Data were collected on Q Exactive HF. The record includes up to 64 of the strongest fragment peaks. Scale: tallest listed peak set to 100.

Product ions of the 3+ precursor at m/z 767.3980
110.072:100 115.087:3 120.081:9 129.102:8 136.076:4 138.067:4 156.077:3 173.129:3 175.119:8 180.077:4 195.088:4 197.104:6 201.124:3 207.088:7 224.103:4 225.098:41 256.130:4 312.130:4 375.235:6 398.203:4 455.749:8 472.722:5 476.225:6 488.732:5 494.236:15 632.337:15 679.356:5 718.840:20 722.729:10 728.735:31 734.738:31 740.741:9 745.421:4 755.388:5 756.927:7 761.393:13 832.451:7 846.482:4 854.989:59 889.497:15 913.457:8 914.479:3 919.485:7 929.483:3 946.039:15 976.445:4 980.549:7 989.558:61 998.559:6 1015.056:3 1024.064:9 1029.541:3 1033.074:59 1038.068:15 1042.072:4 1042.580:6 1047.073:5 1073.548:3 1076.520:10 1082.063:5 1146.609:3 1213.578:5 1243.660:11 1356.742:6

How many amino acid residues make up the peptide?
Residues: 21.

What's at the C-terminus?
That is arginine (R).

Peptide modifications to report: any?
Yes, phosphorylation on S5.

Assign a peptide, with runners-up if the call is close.
  HSSIS(+79.97)PVRLPLNSSLGAELSR [0.99]

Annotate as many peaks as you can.
110.072  Imm-H
989.558  y19-98^2
854.989  y16^2
1033.074  y20-98^2
225.098  b2
734.738  precursor-98^3
632.337  y6
946.039  y18-98^2
494.236  b5-98
889.497  y17-98^2
761.393  precursor-18^3
1243.660  y12
175.119  y1
832.451  y8
919.485  y9
756.927  y14^2
207.088  b2-18
1356.742  y13
375.235  y3
197.104  a2
1082.063  y20^2
472.722  b8^2
745.421  y7
312.130  b3
1029.541  y19-18^2
201.124  int(SI)
1073.548  y20-17^2
173.129  int(SI-28)
1146.609  y11
929.483  y17-18^2